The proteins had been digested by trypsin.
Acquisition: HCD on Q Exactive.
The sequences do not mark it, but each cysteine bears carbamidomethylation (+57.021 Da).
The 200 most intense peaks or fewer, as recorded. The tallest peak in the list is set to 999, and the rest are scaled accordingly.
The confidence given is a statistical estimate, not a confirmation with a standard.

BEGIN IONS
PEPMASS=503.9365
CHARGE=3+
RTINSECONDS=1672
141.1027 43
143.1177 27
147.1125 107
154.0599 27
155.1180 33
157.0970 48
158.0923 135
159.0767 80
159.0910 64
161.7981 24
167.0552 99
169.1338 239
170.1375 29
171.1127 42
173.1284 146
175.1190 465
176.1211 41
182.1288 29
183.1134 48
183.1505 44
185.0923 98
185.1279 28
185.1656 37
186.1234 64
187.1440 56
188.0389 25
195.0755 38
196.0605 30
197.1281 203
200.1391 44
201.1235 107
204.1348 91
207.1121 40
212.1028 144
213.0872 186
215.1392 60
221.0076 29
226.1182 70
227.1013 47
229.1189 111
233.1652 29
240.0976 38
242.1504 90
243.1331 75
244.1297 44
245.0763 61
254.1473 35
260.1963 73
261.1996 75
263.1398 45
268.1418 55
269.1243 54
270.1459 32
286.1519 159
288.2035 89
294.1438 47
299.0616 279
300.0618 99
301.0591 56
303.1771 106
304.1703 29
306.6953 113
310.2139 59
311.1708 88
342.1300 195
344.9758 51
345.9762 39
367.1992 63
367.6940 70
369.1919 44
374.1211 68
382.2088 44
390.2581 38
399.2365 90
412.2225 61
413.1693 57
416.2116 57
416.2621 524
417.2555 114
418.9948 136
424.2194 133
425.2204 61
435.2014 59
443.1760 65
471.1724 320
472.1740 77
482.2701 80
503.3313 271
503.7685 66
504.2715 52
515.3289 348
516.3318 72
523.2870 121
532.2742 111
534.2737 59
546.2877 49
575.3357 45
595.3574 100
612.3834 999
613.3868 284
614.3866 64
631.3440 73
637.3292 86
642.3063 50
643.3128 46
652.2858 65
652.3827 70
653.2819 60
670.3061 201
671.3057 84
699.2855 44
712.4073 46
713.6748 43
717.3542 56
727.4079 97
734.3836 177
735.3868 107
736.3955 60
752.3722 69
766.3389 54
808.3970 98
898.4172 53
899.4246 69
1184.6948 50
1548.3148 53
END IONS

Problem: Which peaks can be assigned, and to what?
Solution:
158.0923 → y1-NH3
175.1190 → y1
176.1211 → y1 13C
182.1288 → b2-H2O
183.1134 → b2-NH3
200.1391 → b2
286.1519 → y2-NH3
303.1771 → y2
306.6953 → y5++
310.2139 → internal PVI
342.1300 → internal PDE
374.1211 → internal DEE
399.2365 → y3-NH3
412.2225 → b4
413.1693 → internal APDE
416.2621 → y3
471.1724 → internal PDEE
472.1740 → internal PDEE 13C
515.3289 → y4
516.3318 → y4 13C
595.3574 → y5-NH3
612.3834 → y5
613.3868 → y5 13C
614.3866 → y5 13C2
642.3063 → a6
670.3061 → b6
671.3057 → b6 13C
699.2855 → internal PDEEID
727.4079 → y6
898.4172 → b8

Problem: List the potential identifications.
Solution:
#1 KAPDEEIDPVIQR, probability 0.99

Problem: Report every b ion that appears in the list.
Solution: b2, b4, b6 and b8.

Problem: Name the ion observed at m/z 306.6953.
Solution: m/z 306.6953 is y5++: the last 5 residues (PVIQR), charge 2+.